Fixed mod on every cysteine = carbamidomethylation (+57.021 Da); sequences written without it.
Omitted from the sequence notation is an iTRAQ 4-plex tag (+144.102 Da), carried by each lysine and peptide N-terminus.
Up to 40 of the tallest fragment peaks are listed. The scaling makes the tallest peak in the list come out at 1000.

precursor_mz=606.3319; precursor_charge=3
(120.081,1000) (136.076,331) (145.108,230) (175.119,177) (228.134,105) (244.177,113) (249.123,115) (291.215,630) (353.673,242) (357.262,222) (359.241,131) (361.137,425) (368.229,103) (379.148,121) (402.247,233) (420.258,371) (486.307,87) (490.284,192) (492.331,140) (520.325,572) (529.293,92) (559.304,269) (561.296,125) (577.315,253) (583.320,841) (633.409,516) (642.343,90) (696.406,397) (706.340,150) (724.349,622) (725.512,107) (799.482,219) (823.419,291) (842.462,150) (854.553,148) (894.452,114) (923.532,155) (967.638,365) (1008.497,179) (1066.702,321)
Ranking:
* TLMSM[Oxidation]VANLLYEK - 99%
Molecular formula: C75[13C]6H137N17[15N]2O23S2
Calculated monoisotopic mass: 1815.9718 Da
Precursor error: +1.1 ppm
Share of listed intensity explained: 50%
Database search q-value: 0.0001
Precursor neutral mass: 1815.974 Da
Cleavage: one end was not made by the enzyme
Residues whose order the peaks leave open: T1-L2
Fragment ions:
583.32,y3
291.22,y1
724.35,b5
696.41,y4
420.26,y2
136.08,Y immonium
823.42,b6
559.30,b4-H2O
577.32,b4
402.25,y2-H2O
145.11,whole tag
490.28,b3
1008.50,b8
923.53,y6
706.34,b5-H2O
359.24,b2
894.45,b7
228.13,NL internal

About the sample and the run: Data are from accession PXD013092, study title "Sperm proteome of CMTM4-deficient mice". The sample analysed here came from Mus musculus. Sample conditions: material: sperm; itraq mix: Cmtm4 knockout and wild type. The enzyme used for digestion was trypsin. For these measurements the instrument was Q Exactive.